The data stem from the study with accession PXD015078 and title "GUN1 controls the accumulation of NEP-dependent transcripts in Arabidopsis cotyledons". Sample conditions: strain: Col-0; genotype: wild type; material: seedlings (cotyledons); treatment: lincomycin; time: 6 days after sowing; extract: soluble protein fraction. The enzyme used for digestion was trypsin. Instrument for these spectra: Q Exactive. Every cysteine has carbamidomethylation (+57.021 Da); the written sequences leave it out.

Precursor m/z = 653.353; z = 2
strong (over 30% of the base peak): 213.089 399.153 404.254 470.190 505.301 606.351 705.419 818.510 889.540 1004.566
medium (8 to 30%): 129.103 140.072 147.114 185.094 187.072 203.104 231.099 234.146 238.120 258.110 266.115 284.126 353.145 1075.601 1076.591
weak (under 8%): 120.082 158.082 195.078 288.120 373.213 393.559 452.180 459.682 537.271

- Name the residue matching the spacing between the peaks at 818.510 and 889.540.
  Peak-to-peak difference 71.030; matches alanine (A), residue mass 71.037.

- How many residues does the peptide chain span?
  Length: 13 residues.

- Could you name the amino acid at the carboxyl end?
  Lysine, symbol K.

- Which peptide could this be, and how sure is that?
  ETADALVTTGLSK
Match confidence: confident

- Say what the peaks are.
  - y7, 705.419
- y6, 606.351
- b4-H2O, 399.153
- y8, 818.510
- b5-H2O, 470.190
- y5, 505.301
- b2-H2O, 213.089
- y9, 889.540
- y10, 1004.566
- y4, 404.254
- y11, 1075.601
- y2, 234.146
- internal AD, 187.072
- y1-H2O, 129.103
- a2, 203.104
- b3-H2O, 284.126
- y1, 147.114
- b2, 231.099
- internal ADA, 258.110
- internal TTGL, 373.213
- internal TAD, 288.120

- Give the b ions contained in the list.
  b2.